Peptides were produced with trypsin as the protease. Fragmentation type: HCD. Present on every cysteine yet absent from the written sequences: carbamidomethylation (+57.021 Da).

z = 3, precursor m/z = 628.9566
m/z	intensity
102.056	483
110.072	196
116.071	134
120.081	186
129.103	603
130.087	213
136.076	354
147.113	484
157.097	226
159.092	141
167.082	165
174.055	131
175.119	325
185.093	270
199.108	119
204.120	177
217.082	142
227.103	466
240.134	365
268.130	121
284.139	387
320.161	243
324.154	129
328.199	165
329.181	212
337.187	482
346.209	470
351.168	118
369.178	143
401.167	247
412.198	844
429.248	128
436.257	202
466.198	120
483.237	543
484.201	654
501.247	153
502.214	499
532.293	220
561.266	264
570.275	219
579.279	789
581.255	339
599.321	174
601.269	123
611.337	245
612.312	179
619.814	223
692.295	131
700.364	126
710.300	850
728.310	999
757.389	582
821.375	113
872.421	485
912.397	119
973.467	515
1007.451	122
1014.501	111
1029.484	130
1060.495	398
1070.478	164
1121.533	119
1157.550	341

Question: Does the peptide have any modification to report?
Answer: Yes. What should be reported: oxidation to kynurenine on W15.

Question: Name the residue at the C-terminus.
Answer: That is lysine (K).

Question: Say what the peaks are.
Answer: a1 = 102.056; y1-H2O = 129.103; y1-NH3 = 130.087; imm. Y = 136.076; y1 = 147.113; imm. W = 159.092; b3-H2O(2+) = 185.093; internal PE-CO = 199.108; internal TD = 217.082; internal PE = 227.103; b2-H2O = 240.134; y2-NH3 = 320.161; internal PEP = 324.154; y2 = 337.187; b3-H2O = 369.178; internal PSTD = 401.167; y3 = 436.257; b4-H2O = 484.201; b4 = 502.214; y10-H2O(2+) = 570.275; y10(2+) = 579.279; b5-H2O = 581.255; y4 = 599.321; y5 = 700.364; b6-H2O = 710.300; b6 = 728.310; y6 = 757.389; y7 = 872.421; b8 = 912.397; y8 = 973.467; y9 = 1060.495; y10 = 1157.550

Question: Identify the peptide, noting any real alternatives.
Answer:
1) EKEDPEPSTDGTYVW(+3.99)K (prob. 0.90)